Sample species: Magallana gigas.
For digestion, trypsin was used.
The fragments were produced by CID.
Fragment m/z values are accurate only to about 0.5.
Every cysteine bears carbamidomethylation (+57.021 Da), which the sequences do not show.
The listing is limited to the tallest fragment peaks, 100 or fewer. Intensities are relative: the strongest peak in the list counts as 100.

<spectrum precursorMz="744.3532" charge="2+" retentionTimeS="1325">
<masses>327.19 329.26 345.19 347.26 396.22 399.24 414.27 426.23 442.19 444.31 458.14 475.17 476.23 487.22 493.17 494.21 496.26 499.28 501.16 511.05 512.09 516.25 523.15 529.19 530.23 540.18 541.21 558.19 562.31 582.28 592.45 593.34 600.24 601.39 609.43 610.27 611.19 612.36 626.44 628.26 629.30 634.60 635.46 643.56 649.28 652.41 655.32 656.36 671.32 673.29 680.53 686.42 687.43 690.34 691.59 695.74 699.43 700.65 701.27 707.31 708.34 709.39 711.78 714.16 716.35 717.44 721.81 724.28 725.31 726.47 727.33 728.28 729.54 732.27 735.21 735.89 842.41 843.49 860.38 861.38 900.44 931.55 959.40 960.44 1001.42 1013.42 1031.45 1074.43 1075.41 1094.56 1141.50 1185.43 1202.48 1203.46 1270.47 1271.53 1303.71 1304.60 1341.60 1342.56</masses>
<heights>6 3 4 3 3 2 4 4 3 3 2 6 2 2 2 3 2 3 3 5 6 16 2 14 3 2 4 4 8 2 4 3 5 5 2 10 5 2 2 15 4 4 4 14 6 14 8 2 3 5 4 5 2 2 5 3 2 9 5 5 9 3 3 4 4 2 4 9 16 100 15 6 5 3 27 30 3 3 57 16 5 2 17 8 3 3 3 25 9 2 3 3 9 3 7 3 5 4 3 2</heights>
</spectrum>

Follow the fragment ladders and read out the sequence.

Taking the precursor at m/z 744.3532 with its charge of 2+, we get a neutral mass of 1486.692 Da.

y series, C-terminal end first, starting from the mass of water plus a proton (19.018):
y? 347.26: +328.24 = unidentified residues
y? 475.17: +127.91 = K/Q
y? 562.31: +87.14 = S
y? 649.28: +86.97 = S
y? 860.38: +211.10 = possibly N + P
y? 959.40: +99.02 = V
y? 1074.43: +115.03 = D
y? 1202.48: +128.05 = K/Q
Gap between the last y ion and the whole peptide (MH+): 285.22 = possibly E + R, or V + W

b series read N-terminus first; origin at a proton (1.007):
b? 414.27: +413.26 = unidentified residues
b? 529.19: +114.92 = D
b? 628.26: +99.07 = V
b? 1013.42: +385.16 = unidentified residues
b? 1141.50: +128.08 = K/Q
b? 1270.47: +128.97 = E
b? 1341.60: +71.13 = A
Beyond the last b ion, up to the whole peptide (MH+, less water): 128.09 = K/Q

That gives [285.22 Da](K/Q)DV[211.10 Da]SS(K/Q)EA(K/Q); these steps do not settle the rest.

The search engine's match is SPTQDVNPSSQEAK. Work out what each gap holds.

SPT accounts for the 285.22 gap (calc. 285.132).
NP accounts for the 211.10 gap (calc. 211.096).
The whole peptide comes to 1486.690 Da, against 1486.692 measured.

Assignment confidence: high, 99%
Peak annotations:
y8 860.38
precursor-H2O²⁺ 735.21
y10 1074.43
y9 959.40
y8 isotope 861.38
b7-NH3 725.31
b6 628.26
b5 529.19
y12²⁺ 652.41
b6-H2O 610.27
y10 isotope 1075.41
y13²⁺ 700.65
b7-H2O 724.28
y11 1202.48
y9 isotope 960.44
y5 562.31
b12 1270.47
y6 649.28
b5-NH3 512.09
y4 475.17
a6 600.24
b6 isotope 629.30
b4 414.27
a5 501.16
b5 isotope 530.23
b13 1341.60
y8-H2O 842.41
b10 1013.42
b12 isotope 1271.53
b4-H2O 396.22
b11 1141.50
y3 347.26
y11 isotope 1203.46
y4-NH3 458.14
b13 isotope 1342.56
y4 isotope 476.23